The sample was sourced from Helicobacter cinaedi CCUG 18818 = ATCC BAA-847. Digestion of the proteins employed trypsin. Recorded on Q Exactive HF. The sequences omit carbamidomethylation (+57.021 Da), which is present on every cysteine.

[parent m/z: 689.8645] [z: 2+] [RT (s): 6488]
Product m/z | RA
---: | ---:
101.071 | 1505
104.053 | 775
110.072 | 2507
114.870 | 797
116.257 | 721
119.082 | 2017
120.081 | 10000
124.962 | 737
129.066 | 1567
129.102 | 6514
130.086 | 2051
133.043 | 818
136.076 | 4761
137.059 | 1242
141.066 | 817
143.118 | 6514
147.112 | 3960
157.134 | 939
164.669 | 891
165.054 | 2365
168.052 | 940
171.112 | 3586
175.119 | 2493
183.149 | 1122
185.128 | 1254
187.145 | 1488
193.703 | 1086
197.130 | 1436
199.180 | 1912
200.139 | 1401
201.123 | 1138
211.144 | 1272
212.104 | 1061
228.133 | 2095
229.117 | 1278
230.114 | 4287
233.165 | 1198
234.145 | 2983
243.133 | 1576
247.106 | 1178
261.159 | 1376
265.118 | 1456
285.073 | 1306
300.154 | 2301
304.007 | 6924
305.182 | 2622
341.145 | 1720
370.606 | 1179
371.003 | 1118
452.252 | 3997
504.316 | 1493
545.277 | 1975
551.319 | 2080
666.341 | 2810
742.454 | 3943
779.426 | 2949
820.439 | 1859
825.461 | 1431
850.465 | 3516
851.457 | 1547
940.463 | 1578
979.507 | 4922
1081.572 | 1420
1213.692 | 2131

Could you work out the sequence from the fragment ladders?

Neutral mass 1377.714 Da (precursor m/z 689.8645, 2+).

Take water plus a proton (19.018) as the start and read the y series from the C-terminus:
y1 147.112: +128.094 = K
y2 234.145: +87.033 = S
y3 305.182: +71.037 = A
y4 452.252: +147.070 = F
y5 551.319: +99.067 = V
y6 666.341: +115.022 = D
y7 779.426: +113.085 = L/I
y8 850.465: +71.039 = A
y9 979.507: +129.042 = E
Between the last y ion and the whole peptide (MH+): 399.21 = an open gap

That gives (399.21 Da)EALDVFASK; these steps do not settle the rest. Each L may be isoleucine.

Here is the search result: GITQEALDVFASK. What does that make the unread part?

Gap 399.21 -> GITQ (399.212)
The peptide's calculated mass is 1377.714 Da.

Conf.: 99%
Fragment matches: immonium Q (101.071) | immonium F (120.081) | y1-H2O (129.102) | y1-NH3 (130.086) | a2 (143.118) | y1 (147.112) | b2 (171.112) | y2 (234.145) | internal ALD (300.154) | y3 (305.182) | y4 (452.252) | y10-H2O++ (545.277) | y5 (551.319) | y6 (666.341) | y7 (779.426) | y8 (850.465) | y9 (979.507)